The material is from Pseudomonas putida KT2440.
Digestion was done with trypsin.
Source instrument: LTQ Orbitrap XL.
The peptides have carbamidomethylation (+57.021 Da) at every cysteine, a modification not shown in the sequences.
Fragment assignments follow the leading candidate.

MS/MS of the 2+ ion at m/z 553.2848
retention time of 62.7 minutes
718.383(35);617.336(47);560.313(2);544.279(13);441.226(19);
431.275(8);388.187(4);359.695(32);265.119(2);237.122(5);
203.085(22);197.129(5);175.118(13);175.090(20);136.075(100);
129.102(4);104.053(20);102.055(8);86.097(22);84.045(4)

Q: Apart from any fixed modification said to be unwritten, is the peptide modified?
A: Yes (cyclisation to pyroglutamate on the N-terminus).

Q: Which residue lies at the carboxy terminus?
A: Arginine, i.e. R.

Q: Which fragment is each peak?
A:
175.118 y1 +R
431.275 y3 +QK
560.313 y4 +E
617.336 y5 +G
718.383 y6 +T
359.695 y6 2+
441.226 y7 2+ +Y
388.187 b3 +(pyro)-QLY
84.045 a1
197.129 a2
544.279 precursor-H2O 2+
237.122 internal YT-CO
265.119 internal YT
86.097 L/I immonium
102.055 E immonium
136.075 Y immonium

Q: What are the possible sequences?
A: (pyro)-QLYTGEQKR, probability 99%

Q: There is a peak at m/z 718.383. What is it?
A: mz=718.383; ion=y6; description=the last 6 residues (TGEQKR), charge 1+

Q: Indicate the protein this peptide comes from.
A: Citrate synthase (gltA, Q88FA4), residues 412 to 420.

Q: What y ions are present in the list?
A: y1, y3, y4, y5, y6 and y7.